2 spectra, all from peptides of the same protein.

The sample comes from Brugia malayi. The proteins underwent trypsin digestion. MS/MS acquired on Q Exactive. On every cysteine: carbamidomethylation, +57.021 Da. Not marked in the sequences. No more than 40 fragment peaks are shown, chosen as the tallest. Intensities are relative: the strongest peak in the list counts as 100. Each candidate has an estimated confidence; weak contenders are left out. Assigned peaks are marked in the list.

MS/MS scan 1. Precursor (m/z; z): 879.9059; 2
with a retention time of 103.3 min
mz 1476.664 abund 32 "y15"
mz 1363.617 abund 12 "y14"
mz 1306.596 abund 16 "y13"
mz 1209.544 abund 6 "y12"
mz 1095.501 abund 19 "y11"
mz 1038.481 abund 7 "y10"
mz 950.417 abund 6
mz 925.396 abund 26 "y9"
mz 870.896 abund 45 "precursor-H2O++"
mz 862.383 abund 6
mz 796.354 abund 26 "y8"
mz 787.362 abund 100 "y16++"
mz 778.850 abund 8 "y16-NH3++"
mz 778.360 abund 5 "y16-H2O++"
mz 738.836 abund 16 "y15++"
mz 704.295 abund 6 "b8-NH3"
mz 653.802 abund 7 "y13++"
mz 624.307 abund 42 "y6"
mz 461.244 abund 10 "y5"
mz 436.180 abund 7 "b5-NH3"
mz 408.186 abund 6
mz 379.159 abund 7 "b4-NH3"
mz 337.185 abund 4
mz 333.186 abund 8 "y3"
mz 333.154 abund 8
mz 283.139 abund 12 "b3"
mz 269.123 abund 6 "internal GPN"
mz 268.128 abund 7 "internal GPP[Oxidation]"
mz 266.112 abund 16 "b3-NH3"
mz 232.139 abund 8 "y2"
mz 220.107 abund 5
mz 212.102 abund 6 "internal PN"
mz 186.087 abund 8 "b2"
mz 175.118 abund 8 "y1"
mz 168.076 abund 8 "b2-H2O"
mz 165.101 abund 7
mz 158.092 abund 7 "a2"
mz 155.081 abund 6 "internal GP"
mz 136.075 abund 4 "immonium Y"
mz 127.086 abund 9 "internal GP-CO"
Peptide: QGPP[Oxidation]GPNGLEGDYGATGR (confidence 0.90)

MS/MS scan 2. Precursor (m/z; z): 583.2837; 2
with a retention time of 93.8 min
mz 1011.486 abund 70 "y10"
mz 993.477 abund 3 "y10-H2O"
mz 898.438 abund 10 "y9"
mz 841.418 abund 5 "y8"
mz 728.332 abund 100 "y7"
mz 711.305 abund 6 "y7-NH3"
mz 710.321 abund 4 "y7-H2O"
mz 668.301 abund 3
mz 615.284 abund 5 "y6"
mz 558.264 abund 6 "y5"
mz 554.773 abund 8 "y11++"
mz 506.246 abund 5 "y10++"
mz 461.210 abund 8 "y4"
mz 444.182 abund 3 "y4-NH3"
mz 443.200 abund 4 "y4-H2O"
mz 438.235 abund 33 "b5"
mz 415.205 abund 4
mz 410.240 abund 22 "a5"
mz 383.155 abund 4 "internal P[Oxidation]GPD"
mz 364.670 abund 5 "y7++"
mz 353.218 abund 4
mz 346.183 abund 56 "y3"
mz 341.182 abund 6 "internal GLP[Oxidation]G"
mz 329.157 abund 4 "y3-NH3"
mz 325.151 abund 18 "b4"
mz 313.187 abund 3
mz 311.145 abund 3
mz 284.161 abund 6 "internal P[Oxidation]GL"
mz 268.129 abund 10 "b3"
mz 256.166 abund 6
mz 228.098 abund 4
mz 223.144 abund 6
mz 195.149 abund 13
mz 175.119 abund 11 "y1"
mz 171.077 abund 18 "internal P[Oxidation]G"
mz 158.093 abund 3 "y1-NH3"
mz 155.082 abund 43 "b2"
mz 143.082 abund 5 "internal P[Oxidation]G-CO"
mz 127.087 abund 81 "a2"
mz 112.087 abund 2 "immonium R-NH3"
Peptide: GPP[Oxidation]GLP[Oxidation]GPDGNR (confidence 0.90)

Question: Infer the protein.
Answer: Bm9021 (Bm1_13015, A0A0J9XNX4).

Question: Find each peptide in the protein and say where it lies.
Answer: QGPPGPNGLEGDYGATGR (148-165), GPPGLPGPDGNR (223-234).

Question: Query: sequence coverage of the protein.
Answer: 10% coverage, from 30 of 291 residues.